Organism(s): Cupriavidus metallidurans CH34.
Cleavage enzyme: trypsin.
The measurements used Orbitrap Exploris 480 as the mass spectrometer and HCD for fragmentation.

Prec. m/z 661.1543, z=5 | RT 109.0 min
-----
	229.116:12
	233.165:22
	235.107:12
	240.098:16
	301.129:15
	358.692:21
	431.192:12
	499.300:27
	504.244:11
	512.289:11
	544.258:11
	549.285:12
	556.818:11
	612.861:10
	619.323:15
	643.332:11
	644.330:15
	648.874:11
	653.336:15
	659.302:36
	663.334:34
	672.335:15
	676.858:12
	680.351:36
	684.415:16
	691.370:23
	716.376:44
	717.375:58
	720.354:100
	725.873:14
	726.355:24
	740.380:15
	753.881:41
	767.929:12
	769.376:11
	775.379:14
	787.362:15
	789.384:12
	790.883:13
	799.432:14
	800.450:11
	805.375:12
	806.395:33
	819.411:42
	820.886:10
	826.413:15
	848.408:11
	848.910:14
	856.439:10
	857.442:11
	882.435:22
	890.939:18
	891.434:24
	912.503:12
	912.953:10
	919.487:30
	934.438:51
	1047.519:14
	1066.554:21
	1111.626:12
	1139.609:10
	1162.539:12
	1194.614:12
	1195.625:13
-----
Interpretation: KK[Carbamidomethyl]KPVEFGSADDFMLQQAIAQLDGKPVQR, speculative, 15%; alternatively KKK[Carbamidomethyl]PVEFGSADDFMLQQAIAQLDGKPVQR, speculative, 10%; alternatively K[Carbamidomethyl]KKPVEFGSADDFMLQQAIAQLDGKPVQR, speculative, 10%
The doubt is over which residue is modified.
Neutral mass: 3300.735 Da
Fragment ions, assuming the first:
- y4, 499.300
- y6, 684.415
- y7, 799.432
- y10, 1111.626
- y11 2+, 612.861
- y22 2+, 1194.614
- b12 2+, 680.351
- b13 2+, 753.881
- b14 2+, 819.411
- b21 2+, 1195.625
- y9-NH3 2+, 512.289
- y14-NH3 2+, 767.929
- b10-NH3 2+, 556.818